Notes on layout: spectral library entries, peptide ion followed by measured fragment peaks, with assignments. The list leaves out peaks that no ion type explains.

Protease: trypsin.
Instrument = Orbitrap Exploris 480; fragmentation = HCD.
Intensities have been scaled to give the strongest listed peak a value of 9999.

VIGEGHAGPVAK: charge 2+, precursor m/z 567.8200
  129.1028,1046 "y1-H2O"
  130.0869,699 "y1-NH3"
  147.1137,1355 "y1"
  185.1657,7065 "a2"
  201.1241,463 "y2-NH3"
  213.1608,1997 "b2"
  218.1511,1168 "y2"
  270.1832,550 "b3"
  368.7108,601 "y8++"
  414.2736,509 "y4"
  433.2311,447 "y9++"
  461.7436,4089 "y10++"
  471.2943,1503 "y5"
  518.2854,3701 "y11++"
  542.3320,1706 "y6"
  593.3058,428 "b6"
  664.3417,497 "b7"
  679.3907,759 "y7"
  721.3694,331 "b8"
  736.4129,2103 "y8"
  818.4244,342 "b9"
  865.4521,512 "y9"
  904.4700,733 "y10-H2O"
  917.4859,671 "b10"
  922.4795,9999 "y10"
  988.5292,569 "b11"
  1035.5594,732 "y11"
Reliability: very strong

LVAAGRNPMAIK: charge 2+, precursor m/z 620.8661
  129.1029,5034 "y1-H2O"
  130.0872,2356 "y1-NH3"
  147.1137,6140 "y1"
  185.1656,6540 "a2"
  213.1612,4351 "b2"
  260.2004,2271 "y2"
  284.1986,1428 "b3"
  331.2385,1475 "y3"
  399.2119,787 "int. AGRN"
  455.7526,1103 "b9++"
  491.2760,1848 "b10++"
  514.7918,4218 "y10++"
  564.3232,2335 "y11++"
  682.4124,2132 "b7"
  886.4935,1299 "y8"
  910.5090,1958 "b9"
  953.5466,1974 "a10"
  957.5479,2012 "y9"
  981.5336,9704 "b10"
  1011.5570,1187 "y10-NH3"
  1028.5779,9999 "y10"
  1094.6219,5611 "b11"
  1127.6401,888 "y11"
Reliability: very strong